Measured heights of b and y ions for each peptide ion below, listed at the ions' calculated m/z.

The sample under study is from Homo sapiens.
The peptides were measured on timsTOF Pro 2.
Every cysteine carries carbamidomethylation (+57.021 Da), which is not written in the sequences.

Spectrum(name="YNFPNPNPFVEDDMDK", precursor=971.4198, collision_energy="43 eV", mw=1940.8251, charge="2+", MZ=np.array([278.11, 425.18, 508.21, 623.23, 636.28, 752.28, 847.37, 851.35, 944.43, 1095.47, 1190.56, 1306.56, 1420.60, 1517.66]), ab=np.array([1.00, 0.64, 0.54, 0.16, 0.67, 0.66, 0.03, 0.40, 0.45, 0.29, 0.50, 0.28, 0.16, 0.31]), assignment=["b2", "b3", "y4", "y5", "b5", "y6", "b7", "y7", "b8", "y9", "b10", "y11", "y12", "y13"])

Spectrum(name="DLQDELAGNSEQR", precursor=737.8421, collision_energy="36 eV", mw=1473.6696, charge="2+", MZ=np.array([229.12, 472.20, 519.25, 601.25, 633.30, 690.32, 714.33, 761.35, 785.37, 874.44, 1003.48, 1118.51, 1246.57]), ab=np.array([0.35, 0.41, 0.88, 0.51, 0.42, 0.34, 0.46, 0.34, 0.45, 1.00, 0.24, 0.38, 0.23]), assignment=["b2", "b4", "y4", "b5", "y5", "y6", "b6", "y7", "b7", "y8", "y9", "y10", "y11"])

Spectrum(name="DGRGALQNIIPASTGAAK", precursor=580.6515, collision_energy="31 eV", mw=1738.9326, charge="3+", MZ=np.array([346.21, 351.69, 406.70, 447.26, 457.22, 463.25, 570.30, 605.33, 698.36, 702.38, 812.40, 815.46, 925.48, 928.55, 1038.57, 1042.59]), ab=np.array([0.21, 0.50, 0.51, 0.52, 0.30, 0.36, 0.38, 0.28, 0.51, 1.00, 0.71, 0.31, 0.24, 0.17, 0.14, 0.18]), assignment=["y4", "y8++", "b8++", "y5", "b5", "b9++", "b6", "y7", "b7", "y8", "b8", "y9", "b9", "y10", "b10", "y11"])

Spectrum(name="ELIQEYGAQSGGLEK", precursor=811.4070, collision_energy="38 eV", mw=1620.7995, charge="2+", MZ=np.array([243.13, 356.22, 503.28, 590.31, 613.32, 718.37, 776.38, 789.41, 846.43, 904.44, 1009.49, 1119.53, 1138.54, 1266.60]), ab=np.array([0.92, 0.58, 1.00, 0.95, 0.99, 0.66, 0.81, 0.79, 0.56, 0.62, 0.78, 0.62, 0.51, 0.51]), assignment=["b2", "b3", "y5", "y6", "b5", "y7", "b6", "y8", "y9", "b8", "y10", "b10", "y11", "y12"])

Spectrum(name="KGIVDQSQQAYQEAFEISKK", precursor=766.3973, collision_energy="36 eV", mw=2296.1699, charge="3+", MZ=np.array([275.21, 299.21, 321.18, 362.24, 364.70, 398.28, 411.74, 428.73, 475.32, 476.26, 492.76, 513.30, 528.28, 540.29, 604.37, 609.81, 621.82, 641.36, 657.34, 673.84, 721.37, 728.39, 738.36, 751.43, 773.88, 785.40, 822.47, 828.92, 847.41, 856.45, 892.94, 911.93, 950.46, 951.51, 968.48, 984.51, 999.99, 1011.99, 1055.55, 1056.53, 1079.57, 1085.04, 1218.61, 1242.64, 1313.67, 1346.67, 1441.73, 1546.75]), ab=np.array([0.18, 0.22, 0.36, 0.18, 0.17, 0.80, 0.37, 0.39, 0.22, 0.19, 0.61, 0.27, 1.00, 0.22, 0.55, 0.41, 0.62, 0.33, 0.14, 0.23, 0.35, 0.45, 0.50, 0.44, 0.12, 0.18, 0.55, 0.25, 0.28, 0.46, 0.37, 0.05, 0.15, 0.94, 0.26, 0.47, 0.45, 0.28, 0.39, 0.18, 0.21, 0.39, 0.30, 0.34, 0.20, 0.17, 0.15, 0.21]), assignment=["y2", "b3", "b6++", "y3", "b7++", "b4", "y7++", "b8++", "y4", "y8++", "b9++", "b5", "b10++", "y9++", "y5", "b11++", "y10++", "b6", "y11++", "b12++", "y12++", "b7", "b13++", "y6", "b14++", "y13++", "y7", "y14++", "b15++", "b8", "y15++", "b16++", "y16++", "y8", "b17++", "b9", "y17++", "b18++", "b10", "y18++", "y9", "y19++", "b11", "y10", "y11", "b12", "y12", "b14"])

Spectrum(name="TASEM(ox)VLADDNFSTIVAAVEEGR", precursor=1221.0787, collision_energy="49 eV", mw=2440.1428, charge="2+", MZ=np.array([490.23, 536.20, 589.29, 635.27, 660.33, 731.37, 748.35, 819.39, 830.44, 934.42, 1044.57, 1049.45, 1163.49, 1498.64, 1611.72, 1622.77, 1693.80]), ab=np.array([0.66, 0.55, 1.00, 0.81, 0.08, 0.58, 0.80, 0.46, 1.00, 0.84, 0.18, 0.16, 0.89, 0.40, 0.86, 0.53, 0.57]), assignment=["y4", "b5", "y5", "b6", "y6", "y7", "b7", "b8", "y8", "b9", "y10", "b10", "b11", "b14", "b15", "y15", "y16"])

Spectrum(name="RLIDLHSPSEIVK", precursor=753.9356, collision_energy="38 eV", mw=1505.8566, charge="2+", MZ=np.array([498.30, 672.39, 748.45, 759.42, 835.48, 1009.57, 1148.61, 1261.69, 1350.76, 1360.76]), ab=np.array([0.51, 0.86, 0.57, 0.41, 0.98, 0.67, 0.61, 0.81, 0.65, 1.00]), assignment=["b4", "y6", "b6", "y7", "b7", "y9", "b10", "b11", "y12", "b12"])

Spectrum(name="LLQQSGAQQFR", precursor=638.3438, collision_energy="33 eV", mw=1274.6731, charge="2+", MZ=np.array([578.30, 793.40, 921.45, 1049.51, 1101.57]), ab=np.array([1.00, 0.98, 0.71, 0.33, 0.72]), assignment=["y4", "y7", "y8", "y9", "b10"])

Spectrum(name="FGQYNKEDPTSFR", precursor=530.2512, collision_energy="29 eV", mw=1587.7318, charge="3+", MZ=np.array([205.10, 409.22, 426.20, 434.20, 491.72, 496.22, 547.27, 607.32, 628.80, 692.83, 721.34, 722.35, 738.36, 851.39, 979.48, 982.43]), ab=np.array([1.00, 0.22, 0.87, 0.78, 0.83, 0.85, 0.69, 0.51, 0.99, 0.65, 0.42, 0.53, 0.25, 0.52, 0.33, 0.13]), assignment=["b2", "y3", "y7++", "b7++", "b8++", "b4", "y9++", "y5", "y10++", "y11++", "y12++", "y6", "b6", "y7", "y8", "b8"])

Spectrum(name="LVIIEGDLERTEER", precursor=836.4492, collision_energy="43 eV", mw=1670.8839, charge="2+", MZ=np.array([304.16, 690.35, 740.42, 982.55, 1104.53, 1346.65]), ab=np.array([0.92, 1.00, 0.54, 0.16, 0.42, 0.88]), assignment=["y2", "y5", "b7", "b9", "y9", "y11"])

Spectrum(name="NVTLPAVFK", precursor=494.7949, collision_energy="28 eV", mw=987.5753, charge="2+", MZ=np.array([214.12, 294.18, 393.25, 464.29, 561.34, 674.42, 695.41, 775.47, 874.54]), ab=np.array([0.10, 0.11, 0.14, 0.24, 0.61, 0.10, 0.04, 1.00, 0.06]), assignment=["b2", "y2", "y3", "y4", "y5", "y6", "b7", "y7", "y8"])

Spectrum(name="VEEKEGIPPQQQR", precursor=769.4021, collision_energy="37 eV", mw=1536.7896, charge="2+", MZ=np.array([615.30, 656.35, 753.40, 785.40, 1052.55, 1363.69]), ab=np.array([0.67, 0.37, 0.79, 1.00, 0.83, 0.28]), assignment=["b5", "y5", "y6", "b7", "y9", "b12"])